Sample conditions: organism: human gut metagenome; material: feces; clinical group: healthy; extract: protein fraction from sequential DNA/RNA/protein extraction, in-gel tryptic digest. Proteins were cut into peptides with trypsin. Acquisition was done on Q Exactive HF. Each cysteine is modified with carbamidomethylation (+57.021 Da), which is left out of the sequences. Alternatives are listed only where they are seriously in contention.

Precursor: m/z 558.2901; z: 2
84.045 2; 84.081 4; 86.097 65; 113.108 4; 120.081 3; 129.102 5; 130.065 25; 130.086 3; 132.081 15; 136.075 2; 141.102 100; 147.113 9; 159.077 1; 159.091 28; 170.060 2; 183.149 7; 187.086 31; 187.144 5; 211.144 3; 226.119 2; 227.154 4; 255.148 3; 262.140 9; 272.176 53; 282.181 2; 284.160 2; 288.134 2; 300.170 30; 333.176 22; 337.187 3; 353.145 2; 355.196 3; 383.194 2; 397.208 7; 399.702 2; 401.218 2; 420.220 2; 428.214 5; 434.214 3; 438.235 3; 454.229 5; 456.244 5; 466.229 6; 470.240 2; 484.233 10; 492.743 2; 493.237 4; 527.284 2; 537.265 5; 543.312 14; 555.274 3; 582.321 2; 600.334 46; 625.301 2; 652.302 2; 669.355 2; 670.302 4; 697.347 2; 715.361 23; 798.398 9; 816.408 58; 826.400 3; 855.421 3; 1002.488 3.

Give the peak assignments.
84.081 is imm(K-NH3), 86.097 is imm(L/I), 129.102 is y1-H2O, 130.086 is y1-NH3, 147.113 is y1, 159.091 is imm(W), 183.149 is int PI-CO, 211.144 is int PI, 262.140 is y2, 272.176 is a2, 282.181 is int PIA, 288.134 is int WT, 300.170 is b2, 333.176 is y3, 383.194 is int N[Deamidated]GPI, 397.208 is int PIAD, 399.702 is y8-H2O 2+, 401.218 is b3, 492.743 is y9-H2O 2+, 493.237 is y9-NH3 2+, 543.312 is y5, 582.321 is y6-H2O, 600.334 is y6, 652.302 is b6-H2O, 697.347 is y7-H2O, 715.361 is y7, 798.398 is y8-H2O, 816.408 is y8, 1002.488 is y9

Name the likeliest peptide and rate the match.
LWTN[Deamidated]GPIADK
Confidence: 99%
Could also be: none in contention

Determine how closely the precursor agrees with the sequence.
The theoretical m/z is 558.2902, which gives an error of -0.2 ppm.